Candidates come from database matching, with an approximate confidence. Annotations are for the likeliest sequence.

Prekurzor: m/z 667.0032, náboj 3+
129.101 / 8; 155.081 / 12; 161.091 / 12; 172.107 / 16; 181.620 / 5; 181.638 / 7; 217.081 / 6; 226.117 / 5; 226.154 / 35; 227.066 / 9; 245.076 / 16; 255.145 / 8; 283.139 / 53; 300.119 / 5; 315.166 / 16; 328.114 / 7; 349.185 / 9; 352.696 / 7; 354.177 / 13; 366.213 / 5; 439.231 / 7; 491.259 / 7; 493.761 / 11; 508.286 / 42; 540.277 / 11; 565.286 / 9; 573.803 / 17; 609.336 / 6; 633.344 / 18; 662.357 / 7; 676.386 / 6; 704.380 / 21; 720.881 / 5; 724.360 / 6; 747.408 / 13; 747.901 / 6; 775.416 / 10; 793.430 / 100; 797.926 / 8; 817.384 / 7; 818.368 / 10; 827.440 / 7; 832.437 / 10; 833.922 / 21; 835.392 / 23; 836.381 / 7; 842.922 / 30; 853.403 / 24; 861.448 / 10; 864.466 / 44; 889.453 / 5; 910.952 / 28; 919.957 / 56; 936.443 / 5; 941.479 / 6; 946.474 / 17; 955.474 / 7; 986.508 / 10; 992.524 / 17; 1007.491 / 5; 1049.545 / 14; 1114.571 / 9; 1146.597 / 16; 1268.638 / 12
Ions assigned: 161.091 [y2], 315.166 [y4], 540.277 [y7], 793.430 [y9], 864.466 [y10], 992.524 [y11], 1049.545 [y12], 1146.597 [y13], 573.803 [y13 2+], 827.440 [y18 2+], 245.076 [b2], 853.403 [b8], 842.922 [b17 2+], 919.957 [b19 2+], 955.474 [b20 2+], 565.286 [y13-NH3 2+], 227.066 [b2-H2O], 328.114 [b3-H2O], 835.392 [b8-H2O], 836.381 [b8-NH3], 833.922 [b17-H2O 2+], 910.952 [b19-H2O 2+], 946.474 [b20-H2O 2+], 217.081 [a2], 155.081 [internal-PG], 226.117 [internal-QP], 226.154 [internal-PK], 283.139 [internal-PGQ], 354.177 [internal-PGQA], 508.286 [internal-PKPGQ]
Leading candidate: EDTPKPGQPGQAPRPAGPGAA (high)
Mods: none | Precursor mass error: -2.1 ppm | Order not shown by the fragments: E1-D2, P4-Q8, P13-R14, P15-G17, P18-G19

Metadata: The biological source of the sample is Arabidopsis thaliana. Recorded for this sample: genotype: DCS3 overexpression (HA tag); treatment: immunoprecipitation bait DCS3 (HA tag). The enzyme used for digestion was trypsin. Precursors were fragmented using HCD; instrument: Orbitrap Fusion.